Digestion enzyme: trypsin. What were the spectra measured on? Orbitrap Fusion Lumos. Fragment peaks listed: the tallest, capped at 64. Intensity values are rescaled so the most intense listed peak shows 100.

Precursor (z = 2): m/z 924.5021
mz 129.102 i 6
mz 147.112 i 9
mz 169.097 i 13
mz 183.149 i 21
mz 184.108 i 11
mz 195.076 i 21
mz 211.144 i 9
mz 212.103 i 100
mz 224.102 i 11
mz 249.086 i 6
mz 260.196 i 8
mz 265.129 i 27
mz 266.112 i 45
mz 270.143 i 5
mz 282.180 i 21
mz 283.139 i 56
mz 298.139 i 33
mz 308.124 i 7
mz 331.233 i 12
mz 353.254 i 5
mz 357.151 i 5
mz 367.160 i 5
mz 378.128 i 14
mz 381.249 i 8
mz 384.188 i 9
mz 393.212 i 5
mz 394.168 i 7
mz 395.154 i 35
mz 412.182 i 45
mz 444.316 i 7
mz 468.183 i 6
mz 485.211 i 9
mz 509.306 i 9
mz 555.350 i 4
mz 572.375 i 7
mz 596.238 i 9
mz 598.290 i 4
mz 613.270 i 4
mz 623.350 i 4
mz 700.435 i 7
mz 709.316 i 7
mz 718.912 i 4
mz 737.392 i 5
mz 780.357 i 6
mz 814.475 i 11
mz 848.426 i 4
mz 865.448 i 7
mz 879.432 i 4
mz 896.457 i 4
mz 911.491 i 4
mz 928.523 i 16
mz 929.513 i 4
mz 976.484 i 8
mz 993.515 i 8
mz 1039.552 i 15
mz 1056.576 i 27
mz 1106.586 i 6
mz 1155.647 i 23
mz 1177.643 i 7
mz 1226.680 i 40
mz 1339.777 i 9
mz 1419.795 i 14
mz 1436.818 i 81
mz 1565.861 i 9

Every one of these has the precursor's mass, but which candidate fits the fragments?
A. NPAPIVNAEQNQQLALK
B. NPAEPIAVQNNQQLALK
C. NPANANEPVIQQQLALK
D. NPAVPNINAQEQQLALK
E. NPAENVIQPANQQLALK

Pick B, NPAEPIAVQNNQQLALK. b and y ions matched in the spectrum: 10 for A, 18 for B, 9 for C, 9 for D and 13 for E.

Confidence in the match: secure
Ion assignments: 147.112 y1, 260.196 y2, 331.233 y3, 444.316 y4, 572.375 y5, 700.435 y6, 814.475 y7, 928.523 y8, 1056.576 y9, 1155.647 y10, 1226.680 y11, 1339.777 y12, 1436.818 y13, 718.912 y13++, 1565.861 y14, 212.103 b2, 283.139 b3, 412.182 b4, 129.102 y1-H2O, 555.350 y5-NH3, 911.491 y8-NH3, 1039.552 y9-NH3, 1419.795 y13-NH3, 195.076 b2-NH3, 265.129 b3-H2O, 266.112 b3-NH3, 394.168 b4-H2O, 395.154 b4-NH3, 184.108 a2, 384.188 a4, 169.097 internal PA, 183.149 internal PI-CO, 211.144 internal PI, 282.180 internal PIA, 298.139 internal PAE, 357.151 internal QNN, 381.249 internal PIAV, 485.211 internal QNNQ, 509.306 internal PIAVQ, 623.350 internal PIAVQN